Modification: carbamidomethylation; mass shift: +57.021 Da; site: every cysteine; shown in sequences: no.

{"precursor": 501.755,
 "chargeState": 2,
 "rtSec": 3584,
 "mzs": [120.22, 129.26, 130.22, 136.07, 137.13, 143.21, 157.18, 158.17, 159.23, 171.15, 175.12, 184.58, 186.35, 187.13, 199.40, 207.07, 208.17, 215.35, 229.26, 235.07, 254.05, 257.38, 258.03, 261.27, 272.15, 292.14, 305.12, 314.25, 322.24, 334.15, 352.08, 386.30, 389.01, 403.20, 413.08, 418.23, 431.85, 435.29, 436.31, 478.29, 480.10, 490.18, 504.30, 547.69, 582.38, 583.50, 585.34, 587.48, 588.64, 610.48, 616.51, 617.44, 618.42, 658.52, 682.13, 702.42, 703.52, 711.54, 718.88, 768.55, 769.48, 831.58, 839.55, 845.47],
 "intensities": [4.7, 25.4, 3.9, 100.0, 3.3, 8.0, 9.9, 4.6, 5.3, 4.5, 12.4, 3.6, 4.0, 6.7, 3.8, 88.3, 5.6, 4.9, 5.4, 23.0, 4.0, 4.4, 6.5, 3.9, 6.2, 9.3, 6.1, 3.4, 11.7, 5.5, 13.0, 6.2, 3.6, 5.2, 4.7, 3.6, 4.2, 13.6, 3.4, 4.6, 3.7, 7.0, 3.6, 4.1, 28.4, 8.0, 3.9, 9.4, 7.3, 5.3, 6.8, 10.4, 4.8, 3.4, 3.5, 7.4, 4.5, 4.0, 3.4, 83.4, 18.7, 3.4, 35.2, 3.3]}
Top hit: YAGEFIFR
Match confidence: 99%
Formula: C49H67N11O12 | Cleavages seen: 7 of 7 | Protein match: Large ribosomal subunit protein uL6 (rplF, A9W4S5) | Protein positions: 164-171 | Observed mass: 1001.495 Da | Order not fixed by the main ion series: none
Identified fragments:
175.12,y1
322.24,y2
435.29,y3
582.38,y4
768.55,y6
839.55,y7
235.07,b2
292.14,b3
157.18,y1-H2O
418.23,y3-NH3
403.20,b4-H2O
207.07,a2
120.22,immonium F
436.31,y3+i
583.50,y4+i
769.48,y6+i

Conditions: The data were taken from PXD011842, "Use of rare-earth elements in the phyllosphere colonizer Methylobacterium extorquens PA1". Taxon: Methylorubrum extorquens PA1. Sample details: strain: PA1; material: bacterial cells. Peptides were produced with trypsin as the protease. The mass spectrometer used was Orbitrap Fusion, with HCD as the fragmentation method. Fragments were measured at unit resolution, so match them within 0.5 m/z.